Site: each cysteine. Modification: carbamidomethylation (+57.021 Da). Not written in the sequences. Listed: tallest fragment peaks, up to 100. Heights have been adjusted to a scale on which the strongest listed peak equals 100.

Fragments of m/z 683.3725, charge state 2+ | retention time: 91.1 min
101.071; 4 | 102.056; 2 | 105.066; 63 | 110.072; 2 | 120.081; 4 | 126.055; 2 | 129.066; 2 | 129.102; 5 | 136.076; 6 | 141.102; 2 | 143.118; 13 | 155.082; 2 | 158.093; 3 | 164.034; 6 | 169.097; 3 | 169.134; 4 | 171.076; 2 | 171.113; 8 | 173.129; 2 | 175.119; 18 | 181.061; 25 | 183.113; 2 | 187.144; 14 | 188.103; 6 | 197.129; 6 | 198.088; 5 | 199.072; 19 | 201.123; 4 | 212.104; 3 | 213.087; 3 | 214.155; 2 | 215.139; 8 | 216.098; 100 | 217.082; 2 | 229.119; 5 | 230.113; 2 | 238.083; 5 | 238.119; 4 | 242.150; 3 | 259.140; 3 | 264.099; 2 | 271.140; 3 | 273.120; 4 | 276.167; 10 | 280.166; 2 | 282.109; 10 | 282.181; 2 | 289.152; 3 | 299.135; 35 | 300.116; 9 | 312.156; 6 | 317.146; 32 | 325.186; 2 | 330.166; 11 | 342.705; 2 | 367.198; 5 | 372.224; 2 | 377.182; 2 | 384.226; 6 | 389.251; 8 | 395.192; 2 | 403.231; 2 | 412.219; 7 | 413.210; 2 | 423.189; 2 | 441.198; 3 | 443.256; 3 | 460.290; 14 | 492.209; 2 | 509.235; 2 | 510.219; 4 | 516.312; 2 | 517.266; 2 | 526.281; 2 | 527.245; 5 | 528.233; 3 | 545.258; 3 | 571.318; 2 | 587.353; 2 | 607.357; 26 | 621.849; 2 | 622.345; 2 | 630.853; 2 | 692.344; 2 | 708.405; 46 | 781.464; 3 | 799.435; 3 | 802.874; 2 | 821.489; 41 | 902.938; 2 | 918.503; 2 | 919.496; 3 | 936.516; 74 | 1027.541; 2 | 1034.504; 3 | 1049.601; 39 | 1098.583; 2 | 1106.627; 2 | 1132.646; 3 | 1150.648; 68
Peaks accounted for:
m/z 101.071: imm Q
m/z 120.081: imm F
m/z 158.093: y1-NH3
m/z 175.119: y1
m/z 187.144: int(TL-CO)
m/z 188.103: a2
m/z 197.129: int(TL-H2O)
m/z 198.088: b2-H2O
m/z 199.072: b2-NH3
m/z 201.123: int(LD-CO)
m/z 212.104: int(QT-H2O)
m/z 215.139: int(TL)
m/z 216.098: b2
m/z 229.119: int(LD)
m/z 230.113: int(QT)
m/z 259.140: y2-NH3
m/z 276.167: y2
m/z 289.152: a3
m/z 299.135: b3-H2O
m/z 300.116: b3-NH3
m/z 312.156: int(TLD-H2O)
m/z 317.146: b3
m/z 330.166: int(TLD)
m/z 372.224: y3-NH3
m/z 389.251: y3
m/z 412.219: b4-H2O
m/z 460.290: y4
m/z 517.266: a5
m/z 527.245: b5-H2O
m/z 528.233: b5-NH3
m/z 545.258: b5
m/z 607.357: y5
m/z 630.853: y11-H2O++
m/z 708.405: y6
m/z 821.489: y7
m/z 918.503: y8-H2O
m/z 919.496: y8-NH3
m/z 936.516: y8
m/z 1049.601: y9
m/z 1132.646: y10-H2O
m/z 1150.648: y10
Interpretation: SQTLDLTFALTR - 0.99
Precursor mass error: +0.3 ppm
Bond coverage: 10 of 11
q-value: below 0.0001
Observed mass: 1364.730 Da
Apparently also in the isolation window: QIAMHIAATNPASLSEADLDPALVER, charge 4, m/z 684.10; its peaks: b2 242.150, y3 403.231, y4 516.312, y5 587.353, y7 799.435, y9 1027.541, y10 1098.583

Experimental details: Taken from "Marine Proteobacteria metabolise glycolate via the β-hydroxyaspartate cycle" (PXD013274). Origin (species): Paracoccus denitrificans PD1222. The sample: strain: PD1222; material: cells; time: mid-exponential phase; extract: SDS lysate, tryptic peptides (SP3). Digestion enzyme: trypsin. The data come from Q Exactive.